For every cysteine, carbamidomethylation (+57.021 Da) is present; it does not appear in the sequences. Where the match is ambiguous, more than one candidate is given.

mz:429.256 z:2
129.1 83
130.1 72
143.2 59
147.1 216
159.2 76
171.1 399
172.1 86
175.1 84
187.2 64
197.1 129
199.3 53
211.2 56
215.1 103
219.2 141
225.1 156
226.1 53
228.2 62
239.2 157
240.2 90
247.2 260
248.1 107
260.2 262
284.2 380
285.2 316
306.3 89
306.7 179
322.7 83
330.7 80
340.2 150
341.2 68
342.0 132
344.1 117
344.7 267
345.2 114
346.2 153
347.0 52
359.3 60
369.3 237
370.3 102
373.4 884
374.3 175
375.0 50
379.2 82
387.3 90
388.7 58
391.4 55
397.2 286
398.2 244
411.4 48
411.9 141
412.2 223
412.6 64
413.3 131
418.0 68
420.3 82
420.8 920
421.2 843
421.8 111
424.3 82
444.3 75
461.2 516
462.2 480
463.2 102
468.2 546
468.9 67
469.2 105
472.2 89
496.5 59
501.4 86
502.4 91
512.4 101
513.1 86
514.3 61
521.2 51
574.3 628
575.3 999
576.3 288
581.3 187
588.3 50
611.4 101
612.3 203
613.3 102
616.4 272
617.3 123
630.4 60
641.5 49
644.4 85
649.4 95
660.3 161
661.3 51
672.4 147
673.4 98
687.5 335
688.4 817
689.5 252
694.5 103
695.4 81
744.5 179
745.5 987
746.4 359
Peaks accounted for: parent-NH3++ at 421.2; y5+ at 574.3; y4+ at 461.2; b2+ at 171.1; b3+ at 284.2; y6+ at 687.5; y1+ at 147.1; y7+ at 744.5; y3+ at 346.2; b5+ at 512.4; y1-H2O+ at 129.1; parent-H2O++ at 420.3; b4-H2O+ at 379.2; y4-NH3+ at 444.3; a2+ at 143.2
Possible peptides:
  IGLLDQAK [99%]
Modifications: none; Share of listed intensity explained: 21%; Backbone bonds with an ion: 6 of 7; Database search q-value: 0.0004; From protein: Uncharacterized protein (AB1Y20_012059, A0AB34IME0); Protein's organism: Prymnesium parvum; Residues whose order the peaks leave open: Q6-A7

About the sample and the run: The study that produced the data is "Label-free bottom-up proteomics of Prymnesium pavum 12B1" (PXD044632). Sample organism: Prymnesium parvum. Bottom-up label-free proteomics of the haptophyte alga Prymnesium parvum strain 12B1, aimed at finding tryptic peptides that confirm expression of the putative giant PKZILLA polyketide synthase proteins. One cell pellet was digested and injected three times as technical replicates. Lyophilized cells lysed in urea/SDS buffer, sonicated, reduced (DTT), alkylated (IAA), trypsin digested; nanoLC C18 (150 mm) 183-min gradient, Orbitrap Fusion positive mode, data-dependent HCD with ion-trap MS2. Conditions of this sample: strain: 12B1; material: lyophilized cell pellet; extract: tryptic peptides (urea/SDS lysate). Protein digestion was performed with trypsin. Instrument = Orbitrap Fusion; fragmentation = CID. Fragment m/z values are accurate only to about 0.5.